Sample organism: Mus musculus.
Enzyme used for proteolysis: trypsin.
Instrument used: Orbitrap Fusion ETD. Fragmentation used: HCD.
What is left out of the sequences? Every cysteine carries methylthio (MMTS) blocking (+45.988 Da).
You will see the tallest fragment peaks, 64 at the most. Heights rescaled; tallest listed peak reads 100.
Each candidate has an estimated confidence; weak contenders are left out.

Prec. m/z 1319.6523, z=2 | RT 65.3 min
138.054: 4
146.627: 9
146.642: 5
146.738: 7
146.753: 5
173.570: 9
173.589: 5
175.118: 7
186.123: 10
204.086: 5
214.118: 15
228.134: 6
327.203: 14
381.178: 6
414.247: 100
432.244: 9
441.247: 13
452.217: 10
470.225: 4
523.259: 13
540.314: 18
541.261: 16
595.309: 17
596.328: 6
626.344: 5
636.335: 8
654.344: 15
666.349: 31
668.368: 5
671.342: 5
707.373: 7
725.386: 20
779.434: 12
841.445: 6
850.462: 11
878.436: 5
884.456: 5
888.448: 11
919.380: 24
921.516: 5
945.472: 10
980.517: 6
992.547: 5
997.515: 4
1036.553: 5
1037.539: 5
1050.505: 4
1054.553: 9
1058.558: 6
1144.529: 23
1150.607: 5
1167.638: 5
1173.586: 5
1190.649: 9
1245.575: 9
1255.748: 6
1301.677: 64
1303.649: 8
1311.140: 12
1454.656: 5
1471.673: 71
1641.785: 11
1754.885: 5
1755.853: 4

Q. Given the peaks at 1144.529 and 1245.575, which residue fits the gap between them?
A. Observed difference: 101.046. Matching residue: threonine (T). Residue mass: 101.048.

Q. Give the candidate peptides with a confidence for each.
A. NVINVQTDLGIPETPKPSCGDPAAR [99%]

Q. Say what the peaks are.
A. 175.118: y1; 414.247: y4; 919.380: y9; 1144.529: y11; 1245.575: y12; 1471.673: y14; 1641.785: y16; 214.118: b2; 327.203: b3; 441.247: b4; 540.314: b5; 668.368: b6; 884.456: b8; 1054.553: b10; 1167.638: b11; 1454.656: y14-NH3; 980.517: b9-NH3; 1036.553: b10-H2O; 1037.539: b10-NH3; 1150.607: b11-NH3; 186.123: a2; 1311.140: parent-NH3++; 228.134: int IN